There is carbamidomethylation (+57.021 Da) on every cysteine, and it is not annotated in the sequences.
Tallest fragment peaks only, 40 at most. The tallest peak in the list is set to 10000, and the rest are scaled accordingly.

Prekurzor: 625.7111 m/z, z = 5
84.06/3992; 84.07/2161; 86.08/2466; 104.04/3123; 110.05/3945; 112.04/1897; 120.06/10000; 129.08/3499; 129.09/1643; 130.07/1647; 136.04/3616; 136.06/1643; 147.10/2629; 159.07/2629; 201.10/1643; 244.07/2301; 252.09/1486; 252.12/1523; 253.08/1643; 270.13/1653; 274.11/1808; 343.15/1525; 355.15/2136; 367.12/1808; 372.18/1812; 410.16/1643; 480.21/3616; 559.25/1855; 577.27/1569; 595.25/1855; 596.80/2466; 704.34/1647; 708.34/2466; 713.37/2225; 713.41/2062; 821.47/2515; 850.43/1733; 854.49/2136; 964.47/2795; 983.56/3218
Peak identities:
- b2++, 129.08
- b3-NH3+, 355.15
- b3+, 372.18
- b10++, 596.80
- b6+, 713.37
- b7+, 850.43
- b8+, 964.47
Possible identities: {"KQDIIDHNIDVFVMGDDWEGKFDFLK": "high"}
Chemical formula: C143H210N34O43S
Precursor error: +5.7 ppm
Cleavages seen: 6 of 25
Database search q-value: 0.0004
Source protein: Glycerol-3-phosphate cytidylyltransferase (tagD, P27623)
Protein positions: 78-103
Species: Bacillus subtilis
Stretches of unproven order: K1-Q2, I4-D6, I9-D10, V11-K26

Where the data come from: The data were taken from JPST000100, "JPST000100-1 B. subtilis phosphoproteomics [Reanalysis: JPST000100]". The sample material stems from Bacillus subtilis. Conditions of this sample: extract: phosphopeptide enrichment. The digest was prepared with trypsin. Mass spectrometer used: TripleTOF 5600.